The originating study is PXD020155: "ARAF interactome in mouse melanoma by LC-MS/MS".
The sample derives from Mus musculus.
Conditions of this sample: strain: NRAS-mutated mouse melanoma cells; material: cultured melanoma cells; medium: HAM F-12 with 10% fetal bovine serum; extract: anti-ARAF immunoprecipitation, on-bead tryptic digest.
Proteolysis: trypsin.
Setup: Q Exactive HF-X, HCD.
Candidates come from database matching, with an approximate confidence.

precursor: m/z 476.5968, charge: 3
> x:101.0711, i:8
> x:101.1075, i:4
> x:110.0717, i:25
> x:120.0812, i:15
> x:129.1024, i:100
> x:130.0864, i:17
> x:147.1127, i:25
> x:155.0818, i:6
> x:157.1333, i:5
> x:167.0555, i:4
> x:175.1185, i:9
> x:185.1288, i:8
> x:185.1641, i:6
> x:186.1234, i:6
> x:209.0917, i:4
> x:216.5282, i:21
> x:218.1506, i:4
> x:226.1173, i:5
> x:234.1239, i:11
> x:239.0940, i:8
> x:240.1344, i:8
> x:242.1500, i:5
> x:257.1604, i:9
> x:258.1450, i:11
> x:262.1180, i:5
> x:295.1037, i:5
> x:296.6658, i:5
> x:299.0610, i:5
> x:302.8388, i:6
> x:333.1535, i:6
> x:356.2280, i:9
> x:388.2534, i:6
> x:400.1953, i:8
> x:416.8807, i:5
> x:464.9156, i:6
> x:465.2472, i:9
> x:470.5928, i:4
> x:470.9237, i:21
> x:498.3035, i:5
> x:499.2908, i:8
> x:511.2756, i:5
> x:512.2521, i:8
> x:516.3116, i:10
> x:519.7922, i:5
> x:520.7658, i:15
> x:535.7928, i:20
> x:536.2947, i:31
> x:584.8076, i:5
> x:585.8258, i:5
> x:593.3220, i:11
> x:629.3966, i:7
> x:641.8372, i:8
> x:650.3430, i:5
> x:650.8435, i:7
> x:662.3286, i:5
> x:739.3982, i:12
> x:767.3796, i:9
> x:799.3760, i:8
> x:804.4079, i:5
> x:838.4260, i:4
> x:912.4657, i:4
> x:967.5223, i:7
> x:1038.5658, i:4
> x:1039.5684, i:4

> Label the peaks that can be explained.
147.1127 is y1; 388.2534 is y3; 516.3116 is y4; 629.3966 is y5; 967.5223 is y8; 1038.5658 is y9; 519.7922 is y9^2; 593.3220 is y10^2; 650.3430 is y11^2; 662.3286 is b6; 799.3760 is b7; 400.1953 is b7^2; 912.4657 is b8; 520.7658 is b9^2; 129.1024 is y1-H2O; 130.0864 is y1-NH3; 257.1604 is y2-H2O; 258.1450 is y2-NH3; 498.3035 is y4-H2O; 499.2908 is y4-NH3; 511.2756 is y9-NH3^2; 584.8076 is y10-NH3^2; 641.8372 is y11-NH3^2; 226.1173 is b2-NH3; 512.2521 is b9-NH3^2; 101.1075 is a1; 470.5928 is prec-H2O^3; 470.9237 is prec-NH3^3; 333.1535 is int. NFA; 101.0711 is Imm-Q; 110.0717 is Imm-H; 120.0812 is Imm-F; 650.8435 is y11^2 M+1; 1039.5684 is y9 M+1

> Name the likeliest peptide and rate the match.
  KNFASNHIQLQK (99%)